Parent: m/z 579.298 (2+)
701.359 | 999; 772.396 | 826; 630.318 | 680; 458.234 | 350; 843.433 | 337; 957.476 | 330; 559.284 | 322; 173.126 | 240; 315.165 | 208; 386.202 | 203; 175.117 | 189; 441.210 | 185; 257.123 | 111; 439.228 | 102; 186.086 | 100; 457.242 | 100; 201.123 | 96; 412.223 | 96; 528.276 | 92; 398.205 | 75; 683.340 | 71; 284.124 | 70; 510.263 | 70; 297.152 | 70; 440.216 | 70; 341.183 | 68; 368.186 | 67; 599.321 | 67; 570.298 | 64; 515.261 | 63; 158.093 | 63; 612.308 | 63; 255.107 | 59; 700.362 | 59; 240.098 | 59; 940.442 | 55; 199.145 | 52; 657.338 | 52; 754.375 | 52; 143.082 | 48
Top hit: SLNAAAATPADR
Match confidence: near certain
Could also be: -
Mods: none
Molecular formula: C47H80N16O18
Calculated mass: 1156.5836 Da
Share of listed intensity explained: 93%
Cleavages seen: 8 of 11
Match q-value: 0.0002
Measured neutral mass: 1156.581 Da
Marked peaks:
m/z 143.08: int AA
m/z 158.09: y1-17
m/z 173.13: a2
m/z 175.12: y1
m/z 186.09: int NA
m/z 201.12: b2
m/z 257.12: int NAA
m/z 284.12: int PAD
m/z 297.15: b3-18
m/z 315.17: b3
m/z 341.18: int AATP
m/z 368.19: b4-18
m/z 386.20: b4
m/z 439.23: b5-18
m/z 440.22: b5-17
m/z 441.21: y4-17
m/z 457.24: b5
m/z 458.23: y4
m/z 510.26: b6-18
m/z 528.28: b6
m/z 559.28: y5
m/z 570.30: precursor-18^2
m/z 599.32: b7
m/z 612.31: y6-18
m/z 630.32: y6
m/z 683.34: b8-17
m/z 700.36: b8
m/z 701.36: y7
m/z 754.38: y8-18
m/z 772.40: y8
m/z 843.43: y9
m/z 940.44: y10-17
m/z 957.48: y10

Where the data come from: Sample details: organism: Hordeum vulgare; strain: Golden Promise; material: embryo; extract: phosphopeptide enrichment (HAMMOC, titania). Digest: trypsin. These spectra were measured on TripleTOF 5600.